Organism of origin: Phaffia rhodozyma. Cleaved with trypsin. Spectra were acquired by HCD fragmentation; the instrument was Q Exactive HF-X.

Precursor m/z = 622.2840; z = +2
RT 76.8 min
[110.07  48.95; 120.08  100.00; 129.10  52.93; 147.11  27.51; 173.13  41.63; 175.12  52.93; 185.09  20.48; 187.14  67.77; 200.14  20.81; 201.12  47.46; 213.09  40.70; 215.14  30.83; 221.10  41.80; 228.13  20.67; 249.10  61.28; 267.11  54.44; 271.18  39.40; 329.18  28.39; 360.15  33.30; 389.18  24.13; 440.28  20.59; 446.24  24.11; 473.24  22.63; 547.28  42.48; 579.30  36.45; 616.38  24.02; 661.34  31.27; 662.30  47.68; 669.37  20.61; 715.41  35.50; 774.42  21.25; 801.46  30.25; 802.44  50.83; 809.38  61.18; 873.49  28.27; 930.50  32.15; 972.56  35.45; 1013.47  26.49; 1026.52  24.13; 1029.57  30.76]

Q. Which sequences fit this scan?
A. ETGFFDSLGDR
Posterior probability: 99%

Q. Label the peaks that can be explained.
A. y1 (175.12) | y5 (547.28) | y6 (662.30) | y7 (809.38) | y9 (1013.47) | b2-18 (213.09) | imm. F (120.08)

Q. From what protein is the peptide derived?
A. Thiaminase-2/PQQC (A0A0F7SLL6), residues 88 to 98.